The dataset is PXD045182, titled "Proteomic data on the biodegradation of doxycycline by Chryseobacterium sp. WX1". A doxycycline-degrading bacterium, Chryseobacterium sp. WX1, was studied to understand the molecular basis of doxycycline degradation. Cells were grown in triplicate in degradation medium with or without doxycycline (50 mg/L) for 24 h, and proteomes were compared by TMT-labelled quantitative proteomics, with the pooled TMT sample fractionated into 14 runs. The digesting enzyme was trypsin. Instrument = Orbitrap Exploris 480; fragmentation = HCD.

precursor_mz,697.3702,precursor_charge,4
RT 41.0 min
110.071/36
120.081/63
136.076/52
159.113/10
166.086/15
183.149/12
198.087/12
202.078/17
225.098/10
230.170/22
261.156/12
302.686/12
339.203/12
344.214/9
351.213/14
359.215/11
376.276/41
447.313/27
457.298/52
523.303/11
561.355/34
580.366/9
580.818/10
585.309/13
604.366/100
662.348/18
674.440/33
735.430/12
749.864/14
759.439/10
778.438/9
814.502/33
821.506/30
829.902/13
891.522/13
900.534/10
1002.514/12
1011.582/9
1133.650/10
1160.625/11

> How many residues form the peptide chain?
A total of 20 residues.

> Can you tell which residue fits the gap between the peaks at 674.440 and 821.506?
It works out to 147.066, which fits phenylalanine (F) (residue mass 147.068).

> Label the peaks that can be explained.
| m/z | ion |
|---|---|
| 604.366 | b3 |
| 120.081 | imm(F) |
| 136.076 | imm(Y) |
| 457.298 | b2 |
| 376.276 | y1 |
| 110.071 | imm(H) |
| 561.355 | y3 |
| 674.440 | y4 |
| 814.502 | b5 |
| 821.506 | y5 |
| 447.313 | y2 |
| 230.170 | intact tag |
| 662.348 | y9 2+ |
| 829.902 | y12 2+ |
| 339.203 | int(PLQ) |
| 523.303 | y7 2+ |
| 1160.625 | y8 |
| 580.818 | y8 2+ |
| 225.098 | int(SH) |
| 344.214 | b1 |
| 1011.582 | b7-H2O |

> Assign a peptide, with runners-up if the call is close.
(tmt)-NIFPLQSVGDYYN(deam)SHFINAK(tmt) [confident]

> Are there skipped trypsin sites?
No, none.

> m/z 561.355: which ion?
Assignment for m/z 561.355: y3, i.e. the last 3 residues (NAK), charge 1+.